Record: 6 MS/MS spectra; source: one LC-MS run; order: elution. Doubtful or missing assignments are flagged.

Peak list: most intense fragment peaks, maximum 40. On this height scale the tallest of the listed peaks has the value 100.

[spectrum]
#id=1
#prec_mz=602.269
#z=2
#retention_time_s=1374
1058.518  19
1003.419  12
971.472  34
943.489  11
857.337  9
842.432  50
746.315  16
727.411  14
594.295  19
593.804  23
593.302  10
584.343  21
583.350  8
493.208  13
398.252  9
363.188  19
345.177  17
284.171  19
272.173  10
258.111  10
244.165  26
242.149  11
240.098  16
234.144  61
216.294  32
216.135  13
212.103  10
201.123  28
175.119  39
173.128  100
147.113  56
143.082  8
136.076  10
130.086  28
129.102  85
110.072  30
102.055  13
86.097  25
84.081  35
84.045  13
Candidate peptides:
* SIEQMDTDHK (0.90)
Modifications: none | Matched intensity: 48% | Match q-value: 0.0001 | Order not shown by the fragments: S1-I2, E3-Q4, M5-D8
Identified fragments: y1 +K at 147.113 | y2 +H at 284.171 | y6 at 746.315 | y8 +EQ at 1003.419 | b2 +SI at 201.123 | y1-H2O at 129.102 | y1-NH3 at 130.086 | y8-H2O^2+ at 493.208 | a2 at 173.128 | immonium E-H2O at 84.045 | immonium K-NH3 at 84.081 | immonium L/I at 86.097 | immonium E at 102.055 | immonium H at 110.072
Likely also present: RIQSLEDESK, 2+, precursor 602.81. Ions: y2 at 234.144 | y3 at 363.188 | b3 at 398.252 | b6 at 727.411 | b7 at 842.432 | b9 at 1058.518

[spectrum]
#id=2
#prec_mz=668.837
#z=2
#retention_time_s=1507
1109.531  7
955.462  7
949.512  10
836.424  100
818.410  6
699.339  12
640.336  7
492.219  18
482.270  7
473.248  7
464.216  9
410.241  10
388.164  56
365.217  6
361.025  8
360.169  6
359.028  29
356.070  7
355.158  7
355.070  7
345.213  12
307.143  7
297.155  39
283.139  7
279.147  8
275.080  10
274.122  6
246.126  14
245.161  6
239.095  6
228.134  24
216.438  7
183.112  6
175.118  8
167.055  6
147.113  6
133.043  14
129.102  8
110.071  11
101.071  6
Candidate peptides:
* INC[+57.0215]IPEQHPTK (0.99)
Modifications: carbamidomethylation on C3 | Matched intensity: 69% | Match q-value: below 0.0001 | Order not shown by the fragments: I1-N2, P5-Q7, P9-T10
Identified fragments: y1 +K at 147.113 | y3 +PT at 345.213 | y4 +H at 482.270 | y7 +PEQ at 836.424 | y8 +I at 949.512 | y9 +C[+57.0215] at 1109.531 | b2 +IN at 228.134 | b3 +C[+57.0215] at 388.164 | y1-H2O at 129.102 | y5-NH3^2+ at 297.155 | y7-H2O at 818.410 | a3 at 360.169 | internal-C[+57.0215]I-CO at 246.126 | internal-C[+57.0215]I at 274.122 | internal-NC[+57.0215] at 275.080 | internal-PEQ at 355.158 | internal-PEQH at 492.219 | immonium Q at 101.071 | immonium H at 110.071 | immonium C(cam) at 133.043

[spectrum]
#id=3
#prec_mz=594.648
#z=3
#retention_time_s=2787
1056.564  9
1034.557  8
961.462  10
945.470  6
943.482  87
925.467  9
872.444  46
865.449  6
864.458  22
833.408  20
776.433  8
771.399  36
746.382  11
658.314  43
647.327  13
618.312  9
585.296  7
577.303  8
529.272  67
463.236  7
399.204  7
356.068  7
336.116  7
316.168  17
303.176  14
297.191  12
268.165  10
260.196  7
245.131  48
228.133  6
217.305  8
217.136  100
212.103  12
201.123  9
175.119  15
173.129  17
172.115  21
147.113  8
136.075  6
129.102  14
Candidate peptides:
* KGVYLTNIM[+15.9949]PQGVAM[+15.9949]K (0.60)
* something unlisted (0.40)
Identified fragments: y1 +K at 147.113 | y7 at 746.382 | b7 at 776.433 | y1-H2O at 129.102 | b3-NH3 at 268.165 | immonium Y at 136.075
Likely also present: MLATLEPEQR, 2+, precursor 594.31. Ions: y1 at 175.119 | b2 at 245.131 | y2 at 303.176 | b3 at 316.168 | y4 at 529.272 | y5 at 658.314 | y6 at 771.399 | y7 at 872.444 | y8 at 943.482 | y9 at 1056.564

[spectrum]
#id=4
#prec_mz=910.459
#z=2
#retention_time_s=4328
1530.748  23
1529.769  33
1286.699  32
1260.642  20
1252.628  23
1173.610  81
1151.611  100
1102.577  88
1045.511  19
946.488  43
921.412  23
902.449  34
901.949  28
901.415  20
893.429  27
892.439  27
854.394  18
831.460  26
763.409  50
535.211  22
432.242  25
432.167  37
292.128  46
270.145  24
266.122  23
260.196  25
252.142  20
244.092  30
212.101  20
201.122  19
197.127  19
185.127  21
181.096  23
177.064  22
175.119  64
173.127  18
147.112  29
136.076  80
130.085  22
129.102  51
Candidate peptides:
* MYHQTMDVAVLVGDLK (0.90)
Modifications: none | Matched intensity: 28% | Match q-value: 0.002 | Order not shown by the fragments: M1-Y2, Q4-V12, G13-D14
Identified fragments: y1 +K at 147.112 | y2 +L at 260.196 | y4 +GD at 432.242 | y14^2+ at 763.409 | b3 +MYH at 432.167 | y1-H2O at 129.102 | y1-NH3 at 130.085 | parent-NH3^2+ at 901.949 | immonium Y at 136.076 | parent-NH3^2+ 13C at 902.449

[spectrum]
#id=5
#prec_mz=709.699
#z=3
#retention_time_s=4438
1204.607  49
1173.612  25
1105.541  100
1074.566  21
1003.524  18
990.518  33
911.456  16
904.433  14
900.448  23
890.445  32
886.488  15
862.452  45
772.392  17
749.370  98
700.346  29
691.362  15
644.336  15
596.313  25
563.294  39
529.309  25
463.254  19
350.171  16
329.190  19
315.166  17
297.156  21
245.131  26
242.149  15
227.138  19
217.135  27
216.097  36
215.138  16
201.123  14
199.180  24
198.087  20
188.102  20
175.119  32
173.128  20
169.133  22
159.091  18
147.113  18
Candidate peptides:
* NQEILQTWTIQQDGPISR (0.90)
Modifications: none | Matched intensity: 12% | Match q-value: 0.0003 | Order not shown by the fragments: N1-I10, G14-S17
Identified fragments: y1 +R at 175.119 | y5 at 529.309 | y6 +D at 644.336 | y7 +Q at 772.392 | y8 +Q at 900.448 | immonium W at 159.091

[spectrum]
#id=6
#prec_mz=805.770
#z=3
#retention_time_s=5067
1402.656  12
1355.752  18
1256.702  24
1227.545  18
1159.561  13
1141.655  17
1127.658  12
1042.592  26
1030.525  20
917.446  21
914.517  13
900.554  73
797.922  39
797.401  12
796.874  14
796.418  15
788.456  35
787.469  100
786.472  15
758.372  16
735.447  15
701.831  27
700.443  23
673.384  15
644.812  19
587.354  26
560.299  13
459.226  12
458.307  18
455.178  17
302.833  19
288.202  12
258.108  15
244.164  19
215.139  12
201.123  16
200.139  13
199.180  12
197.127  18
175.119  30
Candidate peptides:
* APGPVHTQEIEENLLSLEVAIR (0.99)
Modifications: none | Matched intensity: 59% | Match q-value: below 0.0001 | Order not shown by the fragments: A1-E9, V19-A20
Identified fragments: y1 +R at 175.119 | y2 +I at 288.202 | y4 +VA at 458.307 | y5 +E at 587.354 | y6 +L at 700.443 | y7 +S at 787.469 | y8 +L at 900.554 | y10 +NL at 1127.658 | y11 +E at 1256.702 | b9 at 917.446 | b9^2+ at 459.226 | b10 +I at 1030.525 | b11 +E at 1159.561 | b12^2+ +E at 644.812 | b13 +N at 1402.656 | b13^2+ at 701.831 | b14^2+ +L at 758.372 | internal-PV at 197.127 | internal-LS at 201.123 | internal-QE at 258.108

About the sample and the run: The specimen is from Mus musculus. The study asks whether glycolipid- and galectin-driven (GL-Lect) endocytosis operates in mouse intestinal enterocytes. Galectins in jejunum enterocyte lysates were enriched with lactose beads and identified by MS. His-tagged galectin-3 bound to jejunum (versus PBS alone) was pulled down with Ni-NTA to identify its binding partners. Jejunum enterocyte lysates (Triton X-100/NP40); lactose-agarose pull-down with on-bead trypsin/LysC digestion, or Gal3-His Ni-NTA pull-down, SDS-PAGE band, in-gel digestion, StageTip desalting; nanoLC-MS/MS on Q Exactive HF-X or Orbitrap Fusion. Sample details: strain: C57BL/6; material: jejunum enterocytes. For digestion, trypsin was used. Fragment ions were generated by HCD.